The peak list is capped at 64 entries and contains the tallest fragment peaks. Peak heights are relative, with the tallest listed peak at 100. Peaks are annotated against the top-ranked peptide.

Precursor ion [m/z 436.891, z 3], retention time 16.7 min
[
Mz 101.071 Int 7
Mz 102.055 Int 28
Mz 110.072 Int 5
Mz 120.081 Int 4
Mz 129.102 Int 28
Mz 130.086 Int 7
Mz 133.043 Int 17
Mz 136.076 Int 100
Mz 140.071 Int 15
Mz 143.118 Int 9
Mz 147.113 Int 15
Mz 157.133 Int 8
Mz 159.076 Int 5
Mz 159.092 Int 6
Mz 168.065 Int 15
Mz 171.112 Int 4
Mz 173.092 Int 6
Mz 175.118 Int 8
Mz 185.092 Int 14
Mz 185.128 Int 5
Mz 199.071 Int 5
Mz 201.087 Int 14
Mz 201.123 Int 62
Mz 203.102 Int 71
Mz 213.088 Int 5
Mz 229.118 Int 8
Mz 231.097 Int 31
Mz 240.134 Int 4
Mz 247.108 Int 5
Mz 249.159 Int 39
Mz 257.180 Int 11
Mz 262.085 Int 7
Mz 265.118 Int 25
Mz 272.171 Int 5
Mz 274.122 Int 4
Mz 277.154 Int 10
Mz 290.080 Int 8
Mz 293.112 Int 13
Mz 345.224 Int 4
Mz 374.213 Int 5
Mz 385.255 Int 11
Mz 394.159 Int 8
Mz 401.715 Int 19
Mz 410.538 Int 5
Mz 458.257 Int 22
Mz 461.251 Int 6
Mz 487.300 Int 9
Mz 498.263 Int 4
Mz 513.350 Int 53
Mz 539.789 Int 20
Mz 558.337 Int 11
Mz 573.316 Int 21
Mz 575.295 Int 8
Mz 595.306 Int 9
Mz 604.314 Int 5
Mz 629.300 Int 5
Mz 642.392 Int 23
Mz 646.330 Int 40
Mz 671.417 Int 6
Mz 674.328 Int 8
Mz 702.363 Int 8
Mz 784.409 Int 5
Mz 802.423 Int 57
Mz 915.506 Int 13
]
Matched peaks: 147.113 [y1]; 513.350 [y4]; 257.180 [y4(2+)]; 642.392 [y5]; 802.423 [y6]; 401.715 [y6(2+)]; 915.506 [y7]; 458.257 [y7(2+)]; 539.789 [y8(2+)]; 604.314 [y9(2+)]; 231.097 [b2]; 394.159 [b3]; 129.102 [y1-H2O]; 130.086 [y1-NH3]; 784.409 [y6-H2O]; 595.306 [y9-H2O(2+)]; 213.088 [b2-H2O]; 203.102 [a2]; 249.159 [YL-CO internal]; 262.085 [C[Carbamidomethyl]E-CO internal]; 265.118 [EY-CO internal]; 274.122 [LC[Carbamidomethyl] internal]; 277.154 [YL internal]; 290.080 [C[Carbamidomethyl]E internal]; 293.112 [EY internal]; 102.055 [immonium E]; 133.043 [immonium C(cam)]; 136.076 [immonium Y]
Call: TEYLC[Carbamidomethyl]EPLRK
Est. probability: 0.99
Also possible: -
PTMs: carbamidomethylation on C5
Calculated monoisotopic mass: 1307.6544 Da
Cleavages seen: 7 of 9
Measured neutral mass: 1307.651 Da
Order taken from the database: P7-R9

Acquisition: The specimen is from Homo sapiens. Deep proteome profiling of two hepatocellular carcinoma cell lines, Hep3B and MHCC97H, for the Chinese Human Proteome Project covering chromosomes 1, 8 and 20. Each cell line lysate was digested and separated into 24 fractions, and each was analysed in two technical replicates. Sample details: run type: fraction series; strain: Hep3B; material: cells; health: hepatocellular carcinoma; method: Q Exactive, data-dependent LC-MS/MS; fraction: fraction 24. The technique used to fragment the peptides was HCD.